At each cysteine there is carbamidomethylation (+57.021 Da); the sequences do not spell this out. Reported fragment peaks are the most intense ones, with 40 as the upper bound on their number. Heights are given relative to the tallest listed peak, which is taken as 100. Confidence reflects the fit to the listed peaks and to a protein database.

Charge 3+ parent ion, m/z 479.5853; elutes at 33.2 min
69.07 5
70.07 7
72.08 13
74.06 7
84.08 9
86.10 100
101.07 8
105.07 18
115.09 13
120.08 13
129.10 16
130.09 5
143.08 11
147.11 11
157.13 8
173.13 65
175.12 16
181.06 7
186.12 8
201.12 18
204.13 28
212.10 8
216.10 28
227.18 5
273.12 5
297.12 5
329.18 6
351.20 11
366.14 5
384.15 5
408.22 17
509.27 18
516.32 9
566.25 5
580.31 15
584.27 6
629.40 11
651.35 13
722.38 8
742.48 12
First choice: TVEGAGSIAAATGFGK
Assignment confidence: near certain
Other possibilities: none
Modified residues: none
Monoisotopic mass: 1435.7307 Da
Matched intensity: 77%
Cleavages seen: 9 of 15
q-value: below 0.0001
Protein match: Alpha-synuclein (SNCA, A0ABI7Y1E3)
Position in protein: 81-96
Organism: Felis catus
Precursor neutral mass: 1435.734 Da
Labelled peaks:
69.07 5 ?
70.07 7 ?
72.08 13 imm. V
74.06 7 y1^2
84.08 9 imm. K-17
86.10 100 imm. L/I
101.07 8 ?
105.07 18 ?
115.09 13 AA-28 internal
120.08 13 imm. F
129.10 16 y1-18
130.09 5 y1-17
143.08 11 AA internal
147.11 11 y1
157.13 8 ?
173.13 65 a2
175.12 16 ?
181.06 7 ?
186.12 8 y2-18
201.12 18 b2
204.13 28 y2
212.10 8 ?
216.10 28 AGS internal
227.18 5 ?
273.12 5 GAGS internal
297.12 5 ?
329.18 6 AGSI internal
351.20 11 y3
366.14 5 ?
384.15 5 ?
408.22 17 y4
509.27 18 y5
516.32 9 ?
566.25 5 ?
580.31 15 y6
584.27 6 b7-18
629.40 11 ?
651.35 13 y7
722.38 8 y8
742.48 12 ?

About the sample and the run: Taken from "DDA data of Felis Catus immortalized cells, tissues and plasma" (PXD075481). Sample: Felis catus. Conditions of this sample: material: brain tissue; health: healthy. The protein sample was treated with trypsin for digestion. MS instrument: Q Exactive HF | fragmentation: HCD.